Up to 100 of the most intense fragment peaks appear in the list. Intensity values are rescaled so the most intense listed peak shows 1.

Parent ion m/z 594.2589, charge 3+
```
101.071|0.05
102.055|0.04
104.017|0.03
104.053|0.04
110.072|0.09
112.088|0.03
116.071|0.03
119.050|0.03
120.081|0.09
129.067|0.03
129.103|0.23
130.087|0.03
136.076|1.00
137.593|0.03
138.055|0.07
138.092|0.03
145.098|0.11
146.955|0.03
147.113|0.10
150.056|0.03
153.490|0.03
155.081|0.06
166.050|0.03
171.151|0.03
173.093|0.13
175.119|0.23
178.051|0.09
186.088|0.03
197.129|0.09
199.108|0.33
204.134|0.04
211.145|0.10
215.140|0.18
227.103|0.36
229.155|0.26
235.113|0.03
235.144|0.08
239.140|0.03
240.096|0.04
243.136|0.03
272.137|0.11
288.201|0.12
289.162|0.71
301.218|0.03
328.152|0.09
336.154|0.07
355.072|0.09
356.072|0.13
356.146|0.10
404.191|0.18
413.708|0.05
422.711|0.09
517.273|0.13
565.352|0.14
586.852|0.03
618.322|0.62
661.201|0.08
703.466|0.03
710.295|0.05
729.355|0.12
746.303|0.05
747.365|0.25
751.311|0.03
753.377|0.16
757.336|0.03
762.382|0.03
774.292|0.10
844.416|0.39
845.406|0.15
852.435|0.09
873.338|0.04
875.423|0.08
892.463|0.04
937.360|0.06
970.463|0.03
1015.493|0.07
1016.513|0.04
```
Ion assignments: y1 = 175.119; y2 = 289.162; y3 = 404.191; y4 = 517.273; y5 = 618.322; y6 = 747.365; y7 = 844.416; y7^2 = 422.711; b6 = 774.292; b7 = 937.360; y2-17 = 272.137; y6-18 = 729.355; y7-18^2 = 413.708; b6-64 = 710.295; internal-TI-18 = 197.129; internal-PE-28 = 199.108; internal-TI = 215.140; internal-PE = 227.103; internal-PET = 328.152; E immonium = 102.055; M immonium = 104.053; H immonium = 110.072; R-17 immonium = 112.088; Y immonium = 136.076
Likeliest peptide: M[Oxidation]M[Oxidation]NHDLYPETIDNR - almost certain, 98%
PTMs: oxidation on M1 and oxidation on M2 | Molecular formula: C73H113N21O27S2 | Explained intensity: 60% | Cleavages seen: 8 of 13 | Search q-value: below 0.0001 | Taxon: Bacillus subtilis | Order not fixed by the main ion series: M1-L6

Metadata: The sample under study is from Bacillus subtilis subsp. subtilis str. 168. Conditions of this sample: strain: 168. Peptides were produced with trypsin as the protease. Measurements were performed with Q Exactive as the instrument.